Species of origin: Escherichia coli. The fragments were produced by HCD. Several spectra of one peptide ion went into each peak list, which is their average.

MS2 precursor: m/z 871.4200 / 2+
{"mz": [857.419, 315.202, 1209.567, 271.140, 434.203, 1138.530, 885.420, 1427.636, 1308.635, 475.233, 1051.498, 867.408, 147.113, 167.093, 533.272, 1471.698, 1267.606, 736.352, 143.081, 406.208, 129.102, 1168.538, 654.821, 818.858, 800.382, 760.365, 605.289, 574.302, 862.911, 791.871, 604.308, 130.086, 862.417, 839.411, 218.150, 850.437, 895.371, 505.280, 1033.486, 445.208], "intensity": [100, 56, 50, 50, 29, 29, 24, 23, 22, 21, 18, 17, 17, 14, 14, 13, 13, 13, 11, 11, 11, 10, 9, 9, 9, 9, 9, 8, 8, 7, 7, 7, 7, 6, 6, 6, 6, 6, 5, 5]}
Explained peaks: y1+ at 147.113; y2+ at 218.150; y3+ at 315.202; y4+ at 475.233; y5+ at 574.302; y7+ at 760.365; y8+ at 857.419; y9+ at 1051.498; y10+ at 1138.530; y11+ at 1209.567; y11++ at 605.289; y12+ at 1308.635; y12++ at 654.821; y13+ at 1471.698; y13++ at 736.352; y14++ at 800.382; b2+ at 143.081; b3+ at 271.140; b4+ at 434.203; b5+ at 533.272; b6+ at 604.308; b8+ at 885.420; b11+ at 1168.538; b12+ at 1267.606; b13+ at 1427.636; y1-H2O+ at 129.102; y1-NH3+ at 130.086; y8-H2O+ at 839.411; y9-H2O+ at 1033.486; y14-NH3++ at 791.871; b8-H2O+ at 867.408; a4+ at 406.208; a5+ at 505.280; p-H2O++ at 862.417; p-NH3++ at 862.911
Top candidate: AAQYVASH[+57.0215]PGEVC[+57.0215]PAK [very strong]
Mods: carbamidomethylation on H8 and carbamidomethylation on C13
Calculated mass: 1740.8254 Da
Share of listed intensity explained: 94%
Cleavages seen: 13 of 15
Taxon: Escherichia coli
Order taken from the database: G10-E11